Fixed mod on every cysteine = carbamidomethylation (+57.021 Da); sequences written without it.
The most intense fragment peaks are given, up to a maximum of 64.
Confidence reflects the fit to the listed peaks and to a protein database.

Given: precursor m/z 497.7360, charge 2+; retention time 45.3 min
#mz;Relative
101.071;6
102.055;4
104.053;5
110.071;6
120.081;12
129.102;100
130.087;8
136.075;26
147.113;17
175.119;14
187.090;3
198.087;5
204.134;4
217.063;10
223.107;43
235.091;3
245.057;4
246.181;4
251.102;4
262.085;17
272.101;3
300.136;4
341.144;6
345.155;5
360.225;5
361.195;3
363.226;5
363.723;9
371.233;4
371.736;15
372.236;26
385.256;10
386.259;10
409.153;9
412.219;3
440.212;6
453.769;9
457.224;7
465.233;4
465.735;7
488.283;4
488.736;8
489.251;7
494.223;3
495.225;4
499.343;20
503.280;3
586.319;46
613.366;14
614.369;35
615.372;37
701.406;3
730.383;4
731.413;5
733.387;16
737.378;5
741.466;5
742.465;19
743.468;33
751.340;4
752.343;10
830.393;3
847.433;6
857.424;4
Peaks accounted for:
* 102.055 = imm E
* 104.053 = imm M
* 120.081 = imm F
* 129.102 = y1-18
* 130.087 = y1-17
* 147.113 = y1
* 198.087 = b2-64
* 245.057 = b2-17
* 246.181 = y2
* 262.085 = b2
* 341.144 = int PEN
* 345.155 = b3-64
* 360.225 = y3
* 409.153 = b3
* 440.212 = int PENV
* 465.735 = precursor-64^2+
* 586.319 = y5
* 733.387 = y6
* 847.433 = y7
Candidate peptides:
1) M(+15.99)NFPENVK (0.99)
Modifications: oxidation on M1 | Precursor mass error: -1.5 ppm | Intensity explained: 38% | Cleavages seen: 6 of 7 | Protein: Glycine cleavage system H protein (gcvH, A0A139L1T6) | Location: 3-10 | Taxon: Bacteroides intestinalis | Precursor neutral mass: 993.457 Da | Residues the ladder does not order: P4-E5
Another precursor seems to contribute: SYKDLPLR (2+, m/z 496.28): y1 175.119, b2 251.102, y3 385.256, b4 494.223, y5 613.366, y6 741.466

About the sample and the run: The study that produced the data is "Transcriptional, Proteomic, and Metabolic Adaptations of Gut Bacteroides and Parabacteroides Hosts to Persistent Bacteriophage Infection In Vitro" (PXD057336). Protease: trypsin. Spectra were recorded on Orbitrap Exploris 480 using HCD fragmentation.